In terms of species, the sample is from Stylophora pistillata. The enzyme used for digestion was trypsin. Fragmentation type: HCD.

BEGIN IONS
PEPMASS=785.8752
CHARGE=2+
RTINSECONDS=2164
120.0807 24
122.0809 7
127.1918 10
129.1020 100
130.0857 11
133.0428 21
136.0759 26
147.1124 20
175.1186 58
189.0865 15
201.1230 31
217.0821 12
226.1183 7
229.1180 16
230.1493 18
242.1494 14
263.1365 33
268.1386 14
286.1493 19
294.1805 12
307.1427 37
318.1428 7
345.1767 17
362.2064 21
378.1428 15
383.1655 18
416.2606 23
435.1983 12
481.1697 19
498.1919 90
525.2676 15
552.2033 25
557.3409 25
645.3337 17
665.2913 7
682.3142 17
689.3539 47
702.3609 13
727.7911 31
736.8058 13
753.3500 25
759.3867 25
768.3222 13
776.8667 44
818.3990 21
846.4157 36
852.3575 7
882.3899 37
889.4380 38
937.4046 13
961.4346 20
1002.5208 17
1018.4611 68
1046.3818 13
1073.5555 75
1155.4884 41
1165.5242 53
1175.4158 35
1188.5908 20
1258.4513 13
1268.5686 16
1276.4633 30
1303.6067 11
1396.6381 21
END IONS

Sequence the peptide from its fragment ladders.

The precursor's neutral mass is 1569.736 Da, given m/z 785.8752 and charge 2+.

The y series is read from the C-terminus and starts from water plus a proton (19.018):
y1 175.1186: +156.1008 = R
y3 416.2606: +241.1420 = a gap that could be L/I + Q
y ion 689.3539: +273.0933 = a gap that could be S + W
y ion 818.3990: +129.0451 = E
y ion 889.4380: +71.0390 = A
y ion 1002.5208: +113.0828 = L/I
y ion 1073.5555: +71.0347 = A
y ion 1188.5908: +115.0353 = D
y ion 1303.6067: +115.0159 = D
Spacing between the final y ion and MH+: 267.14 = an unassigned stretch

Reading the b ions from the N-terminus, with a proton (1.007) as the start:
b ion 268.1386: +267.1313 = an unassigned stretch
b ion 383.1655: +115.0269 = D
b ion 498.1919: +115.0264 = D
b ion 682.3142: +184.1223 = a gap that could be A + L/I
b ion 753.3500: +71.0358 = A
b ion 882.3899: +129.0399 = E
b ion 1155.4884: +273.0985 = a gap that could be C(+57.02) + L/I, or S + W
b ion 1268.5686: +113.0802 = L/I
b ion 1396.6381: +128.0695 = Q
(MH+ - H2O) less the final b ion: 156.09 = R

These singly charged ions give only part of the sequence: [gap 267.1313]DDALAE[gap 273.0985]LQR. L = Leu or Ile.

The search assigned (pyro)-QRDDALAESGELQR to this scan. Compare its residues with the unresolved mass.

(pyro)-QR weighs 267.133, for the gap of 267.1313.
SGE weighs 273.096, for the gap of 273.0985.
Whole peptide: calculated 1569.738 Da, measured 1569.736.

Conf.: very strong, 99%
Fragment ions:
175.1186  y1
189.0865  internal ES-CO
217.0821  internal ES
242.1494  internal LQ
268.1386  b2
286.1493  y2-NH3
383.1655  b3
416.2606  y3
481.1697  b4-NH3
498.1919  b4
552.2033  b5-NH3
665.2913  b6-NH3
682.3142  b6
689.3539  y6
753.3500  b7
776.8667  precursor-H2O^2
818.3990  y7
882.3899  b8
889.4380  y8
1002.5208  y9
1073.5555  y10
1155.4884  b11
1188.5908  y11
1268.5686  b12
1303.6067  y12
1396.6381  b13